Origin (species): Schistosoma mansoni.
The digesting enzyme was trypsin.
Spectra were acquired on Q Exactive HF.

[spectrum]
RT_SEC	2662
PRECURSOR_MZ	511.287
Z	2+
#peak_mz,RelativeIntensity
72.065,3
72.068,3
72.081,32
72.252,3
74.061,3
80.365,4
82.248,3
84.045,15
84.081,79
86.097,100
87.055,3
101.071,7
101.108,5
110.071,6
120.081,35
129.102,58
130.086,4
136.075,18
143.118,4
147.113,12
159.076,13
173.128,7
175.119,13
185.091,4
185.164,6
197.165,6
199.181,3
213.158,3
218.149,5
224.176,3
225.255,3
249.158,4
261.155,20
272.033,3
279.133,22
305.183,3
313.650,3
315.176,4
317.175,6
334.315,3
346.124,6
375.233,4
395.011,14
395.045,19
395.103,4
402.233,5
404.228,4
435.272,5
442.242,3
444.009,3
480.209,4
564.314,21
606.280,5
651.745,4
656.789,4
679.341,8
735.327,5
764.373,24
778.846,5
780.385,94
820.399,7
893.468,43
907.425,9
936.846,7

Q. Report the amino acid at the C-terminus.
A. Arginine, symbol R.

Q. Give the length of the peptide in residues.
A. Length: 8 residues.

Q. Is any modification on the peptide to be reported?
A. None.

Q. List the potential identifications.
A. KLTDELFR 0.99

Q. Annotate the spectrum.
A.
- 74.061: immonium T
- 84.045: immonium E-18
- 84.081: immonium K-17
- 86.097: immonium L/I
- 101.108: a1
- 120.081: immonium F
- 175.119: y1
- 224.176: b2-18
- 346.124: int. TDE
- 435.272: y3
- 564.314: y4
- 679.341: y5
- 780.385: y6
- 893.468: y7